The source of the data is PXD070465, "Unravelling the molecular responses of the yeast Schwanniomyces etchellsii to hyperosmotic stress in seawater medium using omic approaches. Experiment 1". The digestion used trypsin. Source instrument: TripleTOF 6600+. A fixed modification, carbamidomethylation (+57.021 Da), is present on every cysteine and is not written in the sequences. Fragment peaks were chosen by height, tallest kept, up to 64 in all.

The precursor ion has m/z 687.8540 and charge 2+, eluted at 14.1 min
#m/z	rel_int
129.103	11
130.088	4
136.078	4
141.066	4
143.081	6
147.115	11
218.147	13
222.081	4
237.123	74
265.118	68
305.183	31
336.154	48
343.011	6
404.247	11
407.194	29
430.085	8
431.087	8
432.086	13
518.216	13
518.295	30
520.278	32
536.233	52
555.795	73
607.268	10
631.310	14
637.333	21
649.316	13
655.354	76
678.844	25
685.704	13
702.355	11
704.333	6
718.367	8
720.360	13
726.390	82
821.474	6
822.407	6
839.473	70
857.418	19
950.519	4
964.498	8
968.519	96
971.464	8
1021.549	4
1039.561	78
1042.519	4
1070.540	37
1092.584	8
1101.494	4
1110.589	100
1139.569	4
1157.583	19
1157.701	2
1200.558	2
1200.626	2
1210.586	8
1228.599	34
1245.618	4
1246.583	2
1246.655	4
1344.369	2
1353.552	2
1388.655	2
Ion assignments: y1+ 147.115 | y2+ 218.147 | y3+ 305.183 | y4+ 404.247 | y5+ 518.295 | y6+ 655.354 | y7+ 726.390 | y8+ 839.473 | y9+ 968.519 | y10+ 1039.561 | y10++ 520.278 | y11+ 1110.589 | y11++ 555.795 | y12++ 637.333 | b2+ 265.118 | b3+ 336.154 | b4+ 407.194 | b5+ 536.233 | b6+ 649.316 | b7+ 720.360 | b8+ 857.418 | b9+ 971.464 | b10+ 1070.540 | b12+ 1228.599 | y1-H2O+ 129.103 | y1-NH3+ 130.088 | y8-H2O+ 821.474 | y9-H2O+ 950.519 | y10-H2O+ 1021.549 | y11-H2O+ 1092.584 | b5-H2O+ 518.216 | b6-H2O+ 631.310 | b7-H2O+ 702.355 | b11-H2O+ 1139.569 | b12-H2O+ 1210.586 | a2+ 237.123 | prec-H2O++ 678.844 | internal-AA 143.081 | Imm-Y 136.078
Peptide matches:
1) TYAAEIAHNVSAK, near certain
Mods: none
Calculated mass: 1373.6939 Da
Precursor error: -0.3 ppm
Share of listed intensity explained: 90%
Observed mass: 1373.693 Da
Stretches of unproven order: none